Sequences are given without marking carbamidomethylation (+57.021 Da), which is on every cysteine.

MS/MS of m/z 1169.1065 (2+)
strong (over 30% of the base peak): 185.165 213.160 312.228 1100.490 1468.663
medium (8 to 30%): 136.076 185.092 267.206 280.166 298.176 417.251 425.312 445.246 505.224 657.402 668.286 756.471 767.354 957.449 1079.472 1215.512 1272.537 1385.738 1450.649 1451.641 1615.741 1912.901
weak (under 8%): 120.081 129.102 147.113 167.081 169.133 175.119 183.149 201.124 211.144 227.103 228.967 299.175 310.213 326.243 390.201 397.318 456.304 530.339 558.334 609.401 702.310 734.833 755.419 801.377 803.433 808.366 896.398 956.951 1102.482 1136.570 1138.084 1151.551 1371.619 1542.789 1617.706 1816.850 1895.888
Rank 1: LVVLPSLFPVGN(deam)GFEVYDNEK (prob. 99%)
Monoisotopic mass: 2336.1940 Da | Backbone bonds with an ion: 16 of 20 | Measured neutral mass: 2336.198 Da | Stretches of unproven order: L1-V2, P5-S6, G13-F14, N19-E20
Marked peaks: 213.160 is b2, 312.228 is b3, 1468.663 is y13, 1100.490 is y9, 185.165 is a2, 298.176 is int. LPS, 1272.537 is y11, 1912.901 is y17, 1615.741 is y14, 280.166 is int. LPS-18, 668.286 is y5, 445.246 is int. PSLF, 1215.512 is y10, 136.076 is imm(Y), 425.312 is b4, 767.354 is y6, 505.224 is y4, 1451.641 is y13-17, 1450.649 is y13-18, 957.449 is y17^2 iso1, 185.092 is int. PS, 120.081 is imm(F), 390.201 is y3, 129.102 is y1-18, 734.833 is y13^2, 609.401 is b6, 397.318 is a4, 167.081 is int. PS-18, 896.398 is y7, 1371.619 is y12, 211.144 is int. LP, 183.149 is int. LP-28, 956.951 is y17^2, 1895.888 is y17-17, 147.113 is y1, 808.366 is y14^2, 201.124 is int. SL, 310.213 is int. VLP

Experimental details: Sample details: organism: Metallosphaera javensis and Candidatus Micrarchaeota ARM-1; material: whole cells; treatment: co-culture with symbiont ARM-1. The digestion used trypsin. The mass spectrometer used was Orbitrap Exploris 480, with HCD as the fragmentation method.